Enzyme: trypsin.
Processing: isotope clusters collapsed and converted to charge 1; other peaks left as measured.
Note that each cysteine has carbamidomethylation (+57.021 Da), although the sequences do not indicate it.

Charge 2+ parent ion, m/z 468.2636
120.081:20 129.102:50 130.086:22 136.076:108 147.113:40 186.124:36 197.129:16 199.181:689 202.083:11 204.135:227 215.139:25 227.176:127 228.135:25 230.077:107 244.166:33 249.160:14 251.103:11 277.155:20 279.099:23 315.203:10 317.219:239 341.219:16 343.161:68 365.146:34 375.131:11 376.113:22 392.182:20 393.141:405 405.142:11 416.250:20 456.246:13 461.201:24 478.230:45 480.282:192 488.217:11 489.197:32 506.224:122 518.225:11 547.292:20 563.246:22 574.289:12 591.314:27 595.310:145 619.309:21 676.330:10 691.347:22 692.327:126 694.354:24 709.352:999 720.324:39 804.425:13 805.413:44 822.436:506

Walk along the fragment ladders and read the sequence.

The uncharged mass of the precursor at m/z 468.2636 (2+) is 934.513 Da.

y series from the C-terminal end, starting value H2O + H+ (19.018):
y1 147.113: +128.095 = K
y2 204.135: +57.022 = G
y3 317.219: +113.084 = L/I
y4 480.282: +163.063 = Y
y5 595.310: +115.028 = D
y6 709.352: +114.042 = N
y7 822.436: +113.084 = L/I
Gap from the last y ion to MH+: 113.08 = L/I

From the N-terminus, the b series, with one proton (1.007) as its origin:
b2 227.176: +226.169 = a gap consistent with L/I + L/I
b3 341.219: +114.043 = N
b4 456.246: +115.027 = D
b5 619.309: +163.063 = Y
Beyond the last b ion, up to the whole peptide (MH+, less water): 298.20 = an unresolved gap

The matching sequence is LLNDYLGK, which has a calculated mass of 934.512 Da. The mass differences alone cannot distinguish L from I.

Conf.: 99%
Ion assignments: y1-18 (129.102), y1-17 (130.086), Y immonium (136.076), y1 (147.113), y2-18 (186.124), a2 (199.181), internal ND-28 (202.083), y2 (204.135), b2 (227.176), internal LN (228.135), internal ND (230.077), internal YL-28 (249.160), internal DY-28 (251.103), internal YL (277.155), internal DY (279.099), y3 (317.219), b3 (341.219), internal LND (343.161), internal DYL (392.182), internal NDY (393.141), b4 (456.246), y4 (480.282), internal LNDY (506.224), a5 (591.314), y5 (595.310), b5 (619.309), y6-18 (691.347), y6-17 (692.327), y6 (709.352), y7-18 (804.425), y7-17 (805.413), y7 (822.436)